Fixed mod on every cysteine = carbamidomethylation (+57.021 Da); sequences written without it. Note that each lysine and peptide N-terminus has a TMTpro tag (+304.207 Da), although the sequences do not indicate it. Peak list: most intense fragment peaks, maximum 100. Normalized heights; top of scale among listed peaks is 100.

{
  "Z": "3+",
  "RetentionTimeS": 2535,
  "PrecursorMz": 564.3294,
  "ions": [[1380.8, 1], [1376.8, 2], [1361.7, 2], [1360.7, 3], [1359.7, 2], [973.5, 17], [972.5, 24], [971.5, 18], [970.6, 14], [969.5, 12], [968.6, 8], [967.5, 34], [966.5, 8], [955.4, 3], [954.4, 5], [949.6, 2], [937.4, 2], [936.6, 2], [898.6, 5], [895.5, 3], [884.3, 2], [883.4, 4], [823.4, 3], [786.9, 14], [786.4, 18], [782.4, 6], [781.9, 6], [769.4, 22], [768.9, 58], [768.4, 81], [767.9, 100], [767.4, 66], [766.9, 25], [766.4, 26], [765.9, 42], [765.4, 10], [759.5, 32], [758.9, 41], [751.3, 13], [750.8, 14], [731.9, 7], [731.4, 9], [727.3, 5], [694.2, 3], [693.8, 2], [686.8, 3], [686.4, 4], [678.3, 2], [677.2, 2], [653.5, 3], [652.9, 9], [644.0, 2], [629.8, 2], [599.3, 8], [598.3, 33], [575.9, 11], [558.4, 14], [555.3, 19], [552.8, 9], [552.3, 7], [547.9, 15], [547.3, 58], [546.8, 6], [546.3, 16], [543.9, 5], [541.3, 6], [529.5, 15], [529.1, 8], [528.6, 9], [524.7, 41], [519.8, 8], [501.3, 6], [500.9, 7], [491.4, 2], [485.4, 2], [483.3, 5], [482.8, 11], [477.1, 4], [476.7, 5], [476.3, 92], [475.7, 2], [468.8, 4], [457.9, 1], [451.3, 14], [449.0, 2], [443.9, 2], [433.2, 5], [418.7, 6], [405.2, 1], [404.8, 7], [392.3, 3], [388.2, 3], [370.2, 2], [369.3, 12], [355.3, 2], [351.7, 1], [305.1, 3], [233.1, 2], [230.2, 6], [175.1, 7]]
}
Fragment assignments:
y1 +R	175.1
y5	541.3
y6 +G	598.3
y7 +E	727.3
y9 +GV	883.4
y10 +A	954.4
b4^2	482.8
b5^2 +E	547.3
b6^2 +G	575.9
b8^2 +PG	652.9
b10^2 +PD	758.9
y7-H2O^2	355.3
y10-H2O^2	468.8
b1^2 or y3-H2O	369.3
precursor-H2O^3	558.4
y6+i	599.3
y9+i	884.3
y10+i	955.4
Peptide call: KAGVEGPGPDR 0.99
Modifications: only the fixed ones; Elemental formula: C61[13C]14H125N17[15N]4O22; Error: +0.3 ppm; Share of listed intensity explained: 18%; Bonds covered: 7 of 10; Protein match: Histidine ammonia-lyase (hutH, A0A291QF73); Location: 489-499; Species: Streptomyces formicae; Precursor neutral mass: 1689.966 Da

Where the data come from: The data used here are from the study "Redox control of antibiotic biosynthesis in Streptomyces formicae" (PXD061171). Sampled organism(s): Streptomyces formicae. Sample conditions: material: whole-cell biomass; medium: SFM agar; time: 5 days growth. Enzymatic digestion was performed using trypsin. Instrument = Orbitrap Eclipse; fragmentation = CID. Low-resolution MS/MS; allow 0.5 m/z on fragment masses.